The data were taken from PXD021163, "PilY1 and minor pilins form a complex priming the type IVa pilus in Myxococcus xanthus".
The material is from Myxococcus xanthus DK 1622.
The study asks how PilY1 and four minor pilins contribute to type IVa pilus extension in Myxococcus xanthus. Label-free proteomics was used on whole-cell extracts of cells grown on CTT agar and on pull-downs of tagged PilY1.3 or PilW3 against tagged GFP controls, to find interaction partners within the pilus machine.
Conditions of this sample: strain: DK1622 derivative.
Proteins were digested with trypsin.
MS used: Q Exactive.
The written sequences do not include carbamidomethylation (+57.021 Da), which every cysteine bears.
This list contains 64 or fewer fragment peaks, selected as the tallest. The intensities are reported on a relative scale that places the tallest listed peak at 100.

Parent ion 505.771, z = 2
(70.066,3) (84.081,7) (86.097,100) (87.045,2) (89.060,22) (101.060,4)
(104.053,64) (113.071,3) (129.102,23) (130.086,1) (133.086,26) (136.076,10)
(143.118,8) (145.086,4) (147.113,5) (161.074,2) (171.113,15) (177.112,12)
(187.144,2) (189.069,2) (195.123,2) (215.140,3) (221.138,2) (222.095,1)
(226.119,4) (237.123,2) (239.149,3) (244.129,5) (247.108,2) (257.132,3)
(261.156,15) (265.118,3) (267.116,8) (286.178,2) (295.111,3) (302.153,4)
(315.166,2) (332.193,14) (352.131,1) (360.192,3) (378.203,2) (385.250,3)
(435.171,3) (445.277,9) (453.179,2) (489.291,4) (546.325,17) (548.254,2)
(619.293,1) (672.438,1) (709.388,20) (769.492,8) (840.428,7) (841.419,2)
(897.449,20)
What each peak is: 147.113 -> y1, 261.156 -> y2, 332.193 -> y3, 445.277 -> y4, 546.325 -> y5, 709.388 -> y6, 840.428 -> y7, 897.449 -> y8, 171.113 -> b2, 302.153 -> b3, 129.102 -> y1-H2O, 130.086 -> y1-NH3, 244.129 -> y2-NH3, 315.166 -> y3-NH3, 548.254 -> b5-H2O, 143.118 -> a2, 161.074 -> GM-CO internal, 187.144 -> TL-CO internal, 189.069 -> GM internal, 215.140 -> TL internal, 237.123 -> YT-CO internal, 247.108 -> YT-H2O internal, 265.118 -> YT internal, 267.116 -> MY-CO internal, 286.178 -> TLA internal, 295.111 -> MY internal, 352.131 -> GMY internal, 360.192 -> YTL-H2O internal, 378.203 -> YTL internal, 453.179 -> GMYT internal, 84.081 -> imm(K-NH3), 86.097 -> imm(L/I), 104.053 -> imm(M), 136.076 -> imm(Y)
Possible identities:
- LGMYTLANK (98%)
Modifications: none | Formula: C45H75N11O13S | Theoretical neutral mass: 1009.5267 Da | Explained intensity: 77% | Bond coverage: 8 of 8 | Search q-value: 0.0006 | Taxon: Myxococcus xanthus | Precursor neutral mass: 1009.527 Da